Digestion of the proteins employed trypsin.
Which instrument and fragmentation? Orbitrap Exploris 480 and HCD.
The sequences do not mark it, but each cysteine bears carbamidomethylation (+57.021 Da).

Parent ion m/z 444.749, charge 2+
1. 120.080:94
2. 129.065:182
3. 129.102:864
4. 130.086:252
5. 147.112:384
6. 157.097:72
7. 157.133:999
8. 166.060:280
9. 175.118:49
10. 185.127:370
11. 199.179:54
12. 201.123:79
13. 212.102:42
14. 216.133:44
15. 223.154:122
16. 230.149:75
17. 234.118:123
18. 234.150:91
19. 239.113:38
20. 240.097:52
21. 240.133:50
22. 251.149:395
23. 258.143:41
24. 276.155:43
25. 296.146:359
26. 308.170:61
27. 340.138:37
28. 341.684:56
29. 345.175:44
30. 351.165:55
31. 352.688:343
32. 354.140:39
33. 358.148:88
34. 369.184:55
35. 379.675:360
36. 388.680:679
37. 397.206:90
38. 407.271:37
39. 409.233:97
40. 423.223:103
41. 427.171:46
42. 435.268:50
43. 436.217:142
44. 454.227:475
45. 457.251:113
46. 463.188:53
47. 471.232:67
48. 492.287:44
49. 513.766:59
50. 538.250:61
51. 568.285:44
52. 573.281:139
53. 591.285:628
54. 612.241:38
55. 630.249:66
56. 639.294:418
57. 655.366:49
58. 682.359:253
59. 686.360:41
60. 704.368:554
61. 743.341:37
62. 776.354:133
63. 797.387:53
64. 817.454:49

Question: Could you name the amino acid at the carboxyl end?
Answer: Lysine, symbol K.

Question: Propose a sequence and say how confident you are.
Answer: AIIHGYSK, very strong

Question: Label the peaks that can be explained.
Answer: 129.102 -> y1-H2O, 130.086 -> y1-NH3, 147.112 -> y1, 157.133 -> a2, 185.127 -> b2, 216.133 -> y2-H2O, 223.154 -> int(IH-CO), 251.149 -> int(IH), 296.146 -> y5²⁺, 308.170 -> int(IHG), 352.688 -> y6²⁺, 358.148 -> int(HGY), 397.206 -> y3, 409.233 -> y7²⁺, 435.268 -> b4, 436.217 -> y4-H2O, 454.227 -> y4, 471.232 -> int(IHGY), 492.287 -> b5, 591.285 -> y5, 686.360 -> y6-H2O, 704.368 -> y6, 817.454 -> y7

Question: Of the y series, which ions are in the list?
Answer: y1, y3, y4, y5, y6 and y7.